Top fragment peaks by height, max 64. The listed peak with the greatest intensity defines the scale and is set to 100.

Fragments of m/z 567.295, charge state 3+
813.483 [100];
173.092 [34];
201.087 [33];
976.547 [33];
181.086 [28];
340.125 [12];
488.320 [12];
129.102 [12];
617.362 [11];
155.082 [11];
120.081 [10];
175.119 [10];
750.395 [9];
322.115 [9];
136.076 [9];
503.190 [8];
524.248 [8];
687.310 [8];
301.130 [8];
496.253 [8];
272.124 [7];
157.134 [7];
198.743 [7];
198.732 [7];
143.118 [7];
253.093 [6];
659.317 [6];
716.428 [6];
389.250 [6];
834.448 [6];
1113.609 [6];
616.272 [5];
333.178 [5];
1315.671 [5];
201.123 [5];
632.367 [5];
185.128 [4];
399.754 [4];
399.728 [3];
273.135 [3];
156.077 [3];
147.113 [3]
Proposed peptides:
  AEAISDHYPVEVTLR 0.99
Modifications: none
Theoretical neutral mass: 1698.8577 Da
Cleavages seen: 11 of 14
Source protein: Deoxyribonuclease-1 (Dnase1, P21704)
Protein positions: 268-282
Assigned peaks: imm(Y) 136.076; int(AI-28) 157.134; a2 173.092; y1 175.119; int(AI) 185.128; b2 201.087; int(IS) 201.123; int(DH) 253.093; b3 272.124; int(HY-28) 273.135; int(HY) 301.130; int(SDH-18) 322.115; int(SDH) 340.125; y3 389.250; y4 488.320; int(SDHY) 503.190; y5 617.362; y6 716.428; y13(2+) 750.395; y7 813.483; y8 976.547; y9 1113.609; y11 1315.671

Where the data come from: This one is from Rattus norvegicus. Experimental condition: method: nanoLC-MS/MS, data-dependent acquisition, label-free. Protease used: trypsin.